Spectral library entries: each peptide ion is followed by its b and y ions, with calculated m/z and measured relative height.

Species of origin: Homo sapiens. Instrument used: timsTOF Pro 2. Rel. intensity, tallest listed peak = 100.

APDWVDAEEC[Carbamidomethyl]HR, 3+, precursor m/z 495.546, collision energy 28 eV
284.124|48 <b3>
312.178|31 <y2>
401.169|92 <y6²⁺>
472.209|30 <y3>
569.272|18 <b5>
601.251|80 <y4>
601.256|17 <y9²⁺>
658.770|41 <y10²⁺>
684.299|40 <b6>
707.296|52 <y11²⁺>
730.294|34 <y5>
801.331|100 <y6>
916.358|79 <y7>
1015.426|44 <y8>

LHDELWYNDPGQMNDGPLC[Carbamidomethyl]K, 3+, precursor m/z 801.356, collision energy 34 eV
307.143|34 <y2>
397.695|45 <b6²⁺>
402.189|50 <y7²⁺>
467.710|56 <y8²⁺>
495.220|80 <b4>
517.280|64 <y4>
574.302|57 <y5>
593.762|100 <b9²⁺>
608.304|63 <b5>
608.776|73 <y11²⁺>
642.288|40 <b10²⁺>
689.329|77 <y6>
794.383|73 <b6>
800.348|36 <b13²⁺>
803.372|72 <y7>
934.412|62 <y8>
957.446|36 <b7>
1048.463|29 <b18²⁺>
1062.471|11 <y9>
1071.489|45 <b8>
1119.492|31 <y10>
1186.516|25 <b9>
1216.545|25 <y11>
1340.591|32 <b11>

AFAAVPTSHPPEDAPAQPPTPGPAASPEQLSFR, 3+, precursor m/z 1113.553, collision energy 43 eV
290.150|100 <b3>
361.187|41 <b4>
460.255|75 <b5>
482.248|25 <y8²⁺>
522.303|46 <y4>
650.362|32 <y5>
678.849|72 <y13²⁺>
780.378|49 <b16²⁺>
826.426|96 <y16²⁺>
844.407|89 <b17²⁺>
876.457|57 <y7>
882.447|67 <b9>
890.455|30 <y17²⁺>
892.934|96 <b18²⁺>
963.489|25 <y8>
974.500|31 <y19²⁺>
991.984|73 <b20²⁺>
1069.021|59 <b22²⁺>
1202.616|19 <y11>
1205.595|30 <b12>
1229.106|54 <y24²⁺>
1259.638|43 <y12>
1320.622|57 <b13>
1341.151|22 <y26²⁺>
1356.691|22 <y13>
1391.659|32 <b14>
1440.202|28 <y28²⁺>
1559.749|36 <b16>
1560.773|6 <y31²⁺>
1582.770|38 <b32²⁺>
1651.844|23 <y16>
1687.807|25 <b17>

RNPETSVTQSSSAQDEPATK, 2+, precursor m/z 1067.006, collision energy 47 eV
248.160|26 <y2>
545.293|46 <y5>
598.294|58 <b5>
660.320|53 <y6>
784.395|36 <b7>
1013.501|27 <b9>
1100.533|34 <b10>
1588.720|16 <b15>
1636.766|100 <y16>

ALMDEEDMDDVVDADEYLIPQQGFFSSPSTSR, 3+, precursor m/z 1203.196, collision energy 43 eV
547.283|24 <y5>
634.315|16 <y6>
689.281|27 <b6>
713.341|100 <y13²⁺>
721.348|46 <y7>
804.308|21 <b7>
868.416|40 <y8>
907.957|28 <y16²⁺>
935.349|12 <b8>
1015.484|19 <y9>
1029.992|25 <y18²⁺>
1072.506|23 <y10>
1165.402|17 <b10>
1264.471|23 <b11>
1363.539|11 <b12>
1425.676|21 <y13>

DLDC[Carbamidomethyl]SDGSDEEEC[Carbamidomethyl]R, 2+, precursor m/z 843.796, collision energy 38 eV
464.192|50 <y3>
504.176|44 <b4>
591.208|74 <b5>
593.235|23 <y4>
837.304|6 <y6>
981.358|100 <y8>
1096.385|40 <y9>
1183.417|51 <y10>

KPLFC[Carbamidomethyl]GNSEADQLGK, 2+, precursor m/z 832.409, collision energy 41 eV
204.134|86 <y2>
317.218|100 <y3>
339.239|56 <b3>
486.307|80 <b4>
631.341|42 <y6>
817.403|66 <b7>
847.416|69 <y8>
904.435|46 <b8>
1018.480|52 <y10>
1033.477|39 <b9>
1104.514|67 <b10>
1219.541|19 <b11>
1347.600|65 <b12>
1460.684|19 <b13>

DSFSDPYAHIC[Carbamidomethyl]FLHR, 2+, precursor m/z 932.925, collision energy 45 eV
312.178|42 <y2>
350.135|44 <b3>
425.262|43 <y3>
437.167|60 <b4>
552.194|23 <b5>
572.330|24 <y4>
649.246|43 <b6>
732.361|100 <y5>
812.310|19 <b7>
845.445|78 <y6>
883.347|41 <b8>
982.504|47 <y7>
1020.406|23 <b9>
1053.541|34 <y8>
1133.490|17 <b10>
1216.604|20 <y9>
1313.657|21 <y10>
1690.732|17 <b14>

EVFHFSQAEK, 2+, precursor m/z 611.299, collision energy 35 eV
347.193|33 <y3>
475.251|55 <y4>
513.246|36 <b4>
562.283|100 <y5>
660.314|37 <b5>
709.352|88 <y6>
747.346|35 <b6>
846.410|28 <y7>
875.405|32 <b7>
946.442|39 <b8>
993.479|42 <y8>
1075.484|24 <b9>
1092.547|24 <y9>

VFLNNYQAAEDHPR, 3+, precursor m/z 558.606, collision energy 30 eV
247.144|48 <b2>
272.172|40 <y2>
409.231|100 <y3>
474.271|43 <b4>
524.258|50 <y4>
588.314|71 <b5>
600.773|63 <y10²⁺>
653.300|51 <y5>
657.795|84 <y11²⁺>
724.337|27 <y6>
795.374|82 <y7>
923.433|55 <y8>
1086.496|28 <y9>
1200.539|37 <y10>
1314.582|52 <y11>